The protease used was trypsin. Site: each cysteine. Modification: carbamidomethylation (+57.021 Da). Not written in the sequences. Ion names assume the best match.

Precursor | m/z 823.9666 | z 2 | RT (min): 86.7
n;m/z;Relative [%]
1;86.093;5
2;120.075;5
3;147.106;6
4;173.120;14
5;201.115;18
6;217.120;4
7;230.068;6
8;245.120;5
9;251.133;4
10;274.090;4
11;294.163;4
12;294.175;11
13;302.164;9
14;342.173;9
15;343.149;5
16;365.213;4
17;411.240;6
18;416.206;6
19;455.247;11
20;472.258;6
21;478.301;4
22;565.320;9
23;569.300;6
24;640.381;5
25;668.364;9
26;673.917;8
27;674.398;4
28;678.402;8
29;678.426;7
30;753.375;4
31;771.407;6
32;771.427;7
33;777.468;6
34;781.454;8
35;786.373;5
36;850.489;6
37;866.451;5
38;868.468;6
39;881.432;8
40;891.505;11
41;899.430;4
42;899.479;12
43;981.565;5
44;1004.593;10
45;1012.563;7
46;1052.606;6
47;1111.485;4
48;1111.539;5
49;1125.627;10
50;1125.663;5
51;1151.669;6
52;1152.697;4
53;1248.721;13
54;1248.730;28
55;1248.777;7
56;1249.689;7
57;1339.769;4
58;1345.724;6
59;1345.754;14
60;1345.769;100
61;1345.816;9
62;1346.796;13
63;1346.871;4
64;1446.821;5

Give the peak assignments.
y2 +FK	294.175
y3 +A	365.213
y4 +L	478.301
y5 +S	565.320
y6 +L	678.426
y7 +V	777.468
y8 +N	891.505
y9 +L	1004.593
y10 +F	1151.669
y11 +P	1248.730
y12 +P	1345.769
y13 +T	1446.821
b3 +SLT	302.164
int. PPFLN	569.300
immonium L/I	86.093

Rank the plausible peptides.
{"SLTPPFLNVLSLAFK": "confident, 99%"}

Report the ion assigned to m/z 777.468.
m/z 777.468: y7, the last 7 residues (VLSLAFK), charge 1+.

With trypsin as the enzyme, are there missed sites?
Missed cleavages: none.